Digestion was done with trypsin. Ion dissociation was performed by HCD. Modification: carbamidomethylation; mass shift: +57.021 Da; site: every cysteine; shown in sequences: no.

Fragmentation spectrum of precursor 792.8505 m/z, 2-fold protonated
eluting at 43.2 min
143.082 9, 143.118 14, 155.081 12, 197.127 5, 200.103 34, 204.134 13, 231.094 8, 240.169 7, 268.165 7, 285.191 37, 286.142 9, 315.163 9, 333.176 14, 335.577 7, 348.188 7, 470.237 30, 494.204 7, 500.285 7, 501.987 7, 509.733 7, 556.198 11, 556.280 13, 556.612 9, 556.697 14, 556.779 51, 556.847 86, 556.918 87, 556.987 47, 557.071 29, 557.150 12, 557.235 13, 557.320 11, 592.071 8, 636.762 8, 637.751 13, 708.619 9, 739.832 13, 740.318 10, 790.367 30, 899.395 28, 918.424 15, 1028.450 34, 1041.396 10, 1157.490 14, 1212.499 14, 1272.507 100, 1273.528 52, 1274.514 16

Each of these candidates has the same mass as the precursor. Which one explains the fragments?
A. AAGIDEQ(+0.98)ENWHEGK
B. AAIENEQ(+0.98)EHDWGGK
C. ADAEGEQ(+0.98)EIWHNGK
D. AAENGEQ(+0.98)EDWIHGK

Candidate A.

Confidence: 95%
What each peak is:
204.13,y2+
333.18,y3+
470.24,y4+
899.40,y7+
1028.45,y8+
1157.49,y9+
1272.51,y10+
636.76,y10++
143.08,b2+
200.10,b3+
315.16,y3-H2O+
286.14,GID internal